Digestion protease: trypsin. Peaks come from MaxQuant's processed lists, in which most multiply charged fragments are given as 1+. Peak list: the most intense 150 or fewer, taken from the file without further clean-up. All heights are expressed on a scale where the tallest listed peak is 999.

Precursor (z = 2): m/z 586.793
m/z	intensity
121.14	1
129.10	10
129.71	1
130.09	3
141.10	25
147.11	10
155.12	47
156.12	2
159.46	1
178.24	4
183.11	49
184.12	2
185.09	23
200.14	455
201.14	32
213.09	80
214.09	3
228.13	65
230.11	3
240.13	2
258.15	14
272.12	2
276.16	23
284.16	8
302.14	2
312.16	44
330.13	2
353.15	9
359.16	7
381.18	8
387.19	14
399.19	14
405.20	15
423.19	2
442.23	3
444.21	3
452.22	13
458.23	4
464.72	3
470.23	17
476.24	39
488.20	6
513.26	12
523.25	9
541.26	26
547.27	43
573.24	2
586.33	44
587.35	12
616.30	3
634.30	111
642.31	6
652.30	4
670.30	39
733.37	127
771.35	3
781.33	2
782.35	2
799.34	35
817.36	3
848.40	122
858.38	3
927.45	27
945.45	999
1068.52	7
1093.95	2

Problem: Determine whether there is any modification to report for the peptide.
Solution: No modifications to list.

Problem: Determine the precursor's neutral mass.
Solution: 1171.571 Da, i.e. (m/z − 1.00728) × 2.

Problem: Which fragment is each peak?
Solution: 147.11 = y1 +K, 276.16 = y2 +E, 405.20 = y3 +E, 476.24 = y4 +A, 547.27 = y5 +A, 634.30 = y6 +S, 733.37 = y7 +V, 848.40 = y8 +D, 945.45 = y9 +P, 228.13 = b2 +NI, 129.10 = y1-H2O, 130.09 = y1-NH3, 258.15 = y2-H2O, 387.19 = y3-H2O, 458.23 = y4-H2O, 616.30 = y6-H2O, 927.45 = y9-H2O, 423.19 = b4-NH3, 200.14 = a2, 185.09 = internal PD-CO, 213.09 = internal PD, 230.11 = internal SAA, 272.12 = internal AAE, 302.14 = internal DVS, 312.16 = internal PDV, 330.13 = internal AEE, 359.16 = internal SAAE, 399.19 = internal PDVS, 470.23 = internal PDVSA, 541.26 = internal PDVSAA, 201.14 = a2 M+1, 214.09 = internal PD M+1

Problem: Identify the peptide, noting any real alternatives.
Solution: NIPDVSAAEEK (99%)

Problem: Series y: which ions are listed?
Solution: y1, y2, y3, y4, y5, y6, y7, y8 and y9.